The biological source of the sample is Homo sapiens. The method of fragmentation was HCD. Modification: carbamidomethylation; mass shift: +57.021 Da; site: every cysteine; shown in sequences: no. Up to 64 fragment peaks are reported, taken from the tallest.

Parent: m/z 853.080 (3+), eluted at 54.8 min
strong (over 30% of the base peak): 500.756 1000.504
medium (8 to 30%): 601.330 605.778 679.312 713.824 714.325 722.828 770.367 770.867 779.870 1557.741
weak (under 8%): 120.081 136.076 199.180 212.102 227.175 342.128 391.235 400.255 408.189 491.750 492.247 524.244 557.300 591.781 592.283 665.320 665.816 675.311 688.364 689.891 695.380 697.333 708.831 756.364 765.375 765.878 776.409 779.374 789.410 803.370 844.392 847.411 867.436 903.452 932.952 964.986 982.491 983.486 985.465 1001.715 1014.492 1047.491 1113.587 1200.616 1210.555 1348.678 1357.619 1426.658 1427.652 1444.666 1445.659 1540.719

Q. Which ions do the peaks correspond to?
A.
120.081: immonium F
136.076: immonium Y
212.102: internal PN
342.128: b3
408.189: internal PFY
491.750: y9-H2O^2+
492.247: y9-NH3^2+
500.756: y9^2+
524.244: b10^2+
557.300: y10^2+
601.330: y5
605.778: b11^2+
675.311: b6
679.312: b12^2+
688.364: y6
713.824: b13-H2O^2+
714.325: b7-H2O
722.828: b13^2+
770.367: b14-H2O^2+
770.867: b14-H2O^2+ iso1
779.374: b14^2+
779.870: b14^2+ iso1
789.410: y7
803.370: b8
847.411: prec-NH3^3+
903.452: y8
932.952: y17-H2O^2+
982.491: y9-H2O
983.486: y9-NH3
1000.504: y9
1047.491: b10
1113.587: y10
1200.616: y11
1210.555: b11
1357.619: b12
1426.658: b13-H2O
1427.652: b13-H2O iso1
1444.666: b13
1445.659: b13 iso1
1557.741: b14

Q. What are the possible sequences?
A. PDEPVHGAPFYFSLPNTSPEISR, very strong, 99%

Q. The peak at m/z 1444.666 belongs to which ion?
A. It is b13 at m/z 1444.666: the first 13 residues (PDEPVHGAPFYFS), charge 1+.

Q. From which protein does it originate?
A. Desmocollin-3 (DSC3, Q14574), residues 599 to 621.

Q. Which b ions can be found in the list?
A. b3, b6, b8, b10, b11, b12, b13 and b14.